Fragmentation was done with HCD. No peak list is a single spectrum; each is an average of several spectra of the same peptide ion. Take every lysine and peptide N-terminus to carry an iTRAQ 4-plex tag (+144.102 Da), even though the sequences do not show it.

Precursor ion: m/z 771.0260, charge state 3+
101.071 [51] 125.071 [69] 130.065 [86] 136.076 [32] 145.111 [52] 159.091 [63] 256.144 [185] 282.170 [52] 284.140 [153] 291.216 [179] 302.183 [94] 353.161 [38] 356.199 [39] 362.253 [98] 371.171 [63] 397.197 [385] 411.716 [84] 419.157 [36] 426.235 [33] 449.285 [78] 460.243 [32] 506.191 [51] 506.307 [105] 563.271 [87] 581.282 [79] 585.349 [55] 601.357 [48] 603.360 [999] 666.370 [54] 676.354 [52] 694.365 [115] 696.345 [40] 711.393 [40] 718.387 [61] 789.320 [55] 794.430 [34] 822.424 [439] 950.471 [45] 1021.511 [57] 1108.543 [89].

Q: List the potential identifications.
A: HDPSLQPWSAS[+79.9663]YDPGSAK
Reliability: probable, 90%
Also possible: HDPSLQPWS[+79.9663]ASYDPGSAK (outside chance, 5%)
These differ only in where the modification sits.

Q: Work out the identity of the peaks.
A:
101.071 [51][immonium Q] 125.071 [69][?] 130.065 [86][?] 136.076 [32][immonium Y] 145.111 [52][cleaved tag] 159.091 [63][immonium W] 256.144 [185][internal PW-CO] 282.170 [52][b1] 284.140 [153][internal PW] 291.216 [179][y1] 302.183 [94][y5++] 353.161 [38][internal PWS-H2O] 356.199 [39][?] 362.253 [98][y2] 371.171 [63][internal PWS] 397.197 [385][b2] 411.716 [84][b6++] 419.157 [36][?] 426.235 [33][internal PSLQ] 449.285 [78][y3] 460.243 [32][b7++] 506.191 [51][?] 506.307 [105][y4] 563.271 [87][b4-H2O] 581.282 [79][b4] 585.349 [55][y5-H2O] 601.357 [48][?] 603.360 [999][y5] 666.370 [54][a5] 676.354 [52][b5-H2O] 694.365 [115][b5] 696.345 [40][y12-H3PO4++] 711.393 [40][?] 718.387 [61][y6] 789.320 [55][?] 794.430 [34][a6] 822.424 [439][b6] 950.471 [45][y8-H3PO4] 1021.511 [57][y9-H3PO4] 1108.543 [89][y10-H3PO4].

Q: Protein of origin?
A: Carbonic anhydrase 3 (Ca3, P16015), residues 40 to 57.

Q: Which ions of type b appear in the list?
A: b1, b2, b4, b5, b6 and b7.

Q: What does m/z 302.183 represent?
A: You are looking at y5++ at m/z 302.183, which corresponds to the last 5 residues (PGSAK), charge 2+.

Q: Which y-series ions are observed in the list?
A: y1, y2, y3, y4, y5 and y6.